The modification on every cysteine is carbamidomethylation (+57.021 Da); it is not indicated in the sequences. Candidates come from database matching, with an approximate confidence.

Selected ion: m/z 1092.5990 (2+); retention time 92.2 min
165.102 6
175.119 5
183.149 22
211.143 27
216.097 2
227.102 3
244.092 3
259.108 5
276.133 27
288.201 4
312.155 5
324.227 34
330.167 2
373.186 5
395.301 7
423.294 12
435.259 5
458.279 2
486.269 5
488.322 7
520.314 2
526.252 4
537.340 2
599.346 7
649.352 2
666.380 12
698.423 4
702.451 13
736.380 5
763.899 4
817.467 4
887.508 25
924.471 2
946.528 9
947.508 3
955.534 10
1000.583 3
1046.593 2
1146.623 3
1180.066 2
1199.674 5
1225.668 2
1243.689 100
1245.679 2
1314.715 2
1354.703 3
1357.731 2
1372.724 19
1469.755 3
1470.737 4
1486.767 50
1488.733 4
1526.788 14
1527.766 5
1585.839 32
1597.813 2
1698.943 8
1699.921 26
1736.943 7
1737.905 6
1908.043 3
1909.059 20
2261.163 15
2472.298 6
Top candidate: FQPILVNEPTVEDTISILR (prob. 0.99)
Modified residues: none; Chemical formula: C99H162N24O31; Calculated mass: 2183.1838 Da; Matched intensity: 71%; Cleavages seen: 14 of 18; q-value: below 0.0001; Species: Sordaria macrospora; Order not fixed by the main ion series: F1-Q2, T10-V11, T14-I15, S16-I17
Peak assignments: y1 (175.12); PI-CO internal (183.15); PI internal (211.14); NE-CO internal (216.10); EP internal (227.10); NE internal (244.09); b2-NH3 (259.11); b2 (276.13); y2 (288.20); TVE-H2O internal (312.16); PIL internal (324.23); TVE internal (330.17); b3 (373.19); PILV internal (423.29); a4 (458.28); b4 (486.27); y4 (488.32); PILVN internal (537.34); b5 (599.35); PILVNE internal (666.38); b6 (698.42); y6 (702.45); y7 (817.47); b8-NH3 (924.47); y8 (946.53); y10 (1146.62); y11-H2O (1225.67); y11 (1243.69); y12-H2O (1354.70); y12 (1372.72); y13-NH3 (1469.76); y13 (1486.77); y14 (1585.84); y15 (1698.94); y17 (1909.06)

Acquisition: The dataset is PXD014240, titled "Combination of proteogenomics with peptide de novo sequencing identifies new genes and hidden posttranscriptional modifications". The sample was taken from Sordaria macrospora. Conditions of this sample: strain: R19027 (wild type); genotype: wild type; genome: PRJNA391581; material: mycelium; time: 7 days; medium: BMM liquid medium; method: trypsin digestion, pH 8. The proteins had been digested by trypsin.